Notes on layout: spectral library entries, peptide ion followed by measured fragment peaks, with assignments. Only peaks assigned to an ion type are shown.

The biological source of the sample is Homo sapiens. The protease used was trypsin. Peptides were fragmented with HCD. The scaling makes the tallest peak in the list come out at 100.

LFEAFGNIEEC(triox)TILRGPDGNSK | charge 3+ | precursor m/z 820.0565
    172.071(4) (internal GN)
    199.180(6) (internal IL-CO)
    200.139(8) (internal NI-CO)
    201.087(9) (internal EA)
    219.112(4) (internal AF)
    227.175(7) (internal IL)
    228.134(14) (internal NI)
    233.164(100) (a2)
    234.144(14) (y2)
    249.123(7) (internal FE-CO)
    261.159(67) (b2)
    270.191(12) (internal LR)
    277.118(21) (internal FE)
    285.154(6) (internal GNI)
    319.140(12) (internal FGN)
    330.144(4) (internal FEA-H2O)
    348.154(22) (internal FEA)
    383.276(13) (internal ILR)
    390.203(22) (b3)
    405.208(21) (y4)
    415.709(28) (y8++)
    426.208(10) (internal RGPD)
    461.239(10) (b4)
    472.250(52) (y9++)
    484.326(4) (internal TILR)
    528.792(34) (y10++)
    579.316(27) (y11++)
    617.281(12) (y6)
    654.812(4) (y12++)
    656.301(7) (y7-H2O)
    674.309(96) (y7)
    813.386(4) (y8-NH3)
    830.410(62) (y8)
    925.487(7) (y9-H2O)
    926.471(9) (y9-NH3)
    943.491(39) (y9)
    1056.580(21) (y10)
    1157.632(14) (y11)
    1308.622(13) (y12)
    1437.658(4) (y13)
    1566.692(11) (y14)
Estimated probability: 90%

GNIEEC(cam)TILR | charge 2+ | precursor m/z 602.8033
    84.045(11) (immonium E-H2O)
    86.097(100) (immonium L/I)
    102.055(11) (immonium E)
    112.088(6) (immonium R-NH3)
    155.044(8) (b2-NH3)
    172.071(48) (b2)
    175.119(27) (y1)
    257.163(6) (a3)
    268.131(5) (b3-NH3)
    285.156(10) (b3)
    288.204(8) (y2)
    502.337(7) (y4)
    662.366(25) (y5)
    773.401(5) (y6-H2O)
    791.407(44) (y6)
    920.450(54) (y7)
    1033.539(7) (y8)
Estimated probability: 99%

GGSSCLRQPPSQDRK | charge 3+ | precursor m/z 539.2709
    115.051(36) (b2)
    129.102(56) (y1-H2O)
    147.112(21) (y1)
    174.087(16) (a3)
    202.082(22) (b3)
    303.213(32) (y2)
    414.221(47) (y7++)
    501.261(21) (internal CLRQ)
    556.303(17) (y9++)
    612.838(29) (y10++)
    633.331(50) (y5)
    655.839(24) (y11-NH3++)
    661.310(17) (b7)
    664.349(65) (y11++)
    699.350(33) (y12-NH3++)
    707.861(89) (y12++)
    730.382(100) (y6)
    751.379(45) (y13++)
    761.366(19) (a8)
    789.362(40) (b8)
    827.435(42) (y7)
Estimated probability: 99%

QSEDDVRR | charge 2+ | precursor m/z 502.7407
    72.082(3) (immonium V)
    84.045(14) (immonium E-H2O)
    101.071(16) (a1)
    102.055(14) (immonium E)
    112.087(12) (immonium R-NH3)
    157.109(3) (y1-H2O)
    158.093(2) (y1-NH3)
    175.119(41) (y1)
    188.103(4) (a2)
    198.087(8) (b2-H2O)
    199.071(7) (b2-NH3)
    216.098(4) (b2)
    273.161(23) (y4++)
    314.193(7) (y2-NH3)
    327.129(3) (b3-H2O)
    328.112(2) (b3-NH3)
    330.674(7) (y5++)
    386.192(2) (y6-H2O++)
    395.197(3) (y6++)
    413.261(9) (y3-NH3)
    429.704(2) (y7-H2O++)
    430.288(10) (y3)
    438.711(7) (y7++)
    442.156(7) (b4-H2O)
    443.146(2) (b4-NH3)
    493.736(55) (prec-H2O++)
    494.230(100) (prec-NH3++)
    528.288(8) (y4-NH3)
    545.315(7) (y4)
    557.183(9) (b5-H2O)
    643.317(6) (y5-NH3)
    660.340(2) (y5)
    772.362(4) (y6-NH3)
    789.387(3) (y6)
    812.352(3) (b7-H2O)
    813.336(4) (b7-NH3)
    830.364(4) (b7)
    859.397(3) (y7-NH3)
Estimated probability: 99%

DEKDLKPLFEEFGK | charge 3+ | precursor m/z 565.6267
    120.081(25) (immonium F)
    129.102(100) (y1-H2O)
    130.086(10) (y1-NH3)
    147.113(10) (y1)
    183.149(19) (internal PL-CO)
    186.124(5) (y2-H2O)
    187.107(3) (y2-NH3)
    204.134(15) (y2)
    211.144(11) (internal PL)
    217.082(18) (a2)
    242.186(4) (internal LK)
    244.129(4) (internal KD)
    245.077(6) (b2)
    249.123(4) (internal FE-CO)
    277.118(6) (internal FE)
    351.203(18) (y3)
    355.161(6) (b3-H2O)
    357.214(6) (internal KDL)
    373.172(5) (b3)
    406.161(7) (internal FEE)
    462.234(6) (y4-H2O)
    470.189(6) (b4-H2O)
    480.246(9) (y4)
    483.750(10) (y8++)
    485.310(7) (internal KDLK)
    487.255(4) (internal PLFE)
    488.199(19) (b4)
    547.800(3) (y9++)
    573.286(5) (a5)
    591.277(4) (y5-H2O)
    601.283(12) (b5)
    609.288(11) (y5)
    616.297(6) (internal PLFEE)
    661.851(4) (y11++)
    725.901(4) (y12++)
    729.378(3) (b6)
    756.356(31) (y6)
    763.367(3) (internal PLFEEF)
    869.441(13) (y7)
    966.493(33) (y8)
Estimated probability: 99%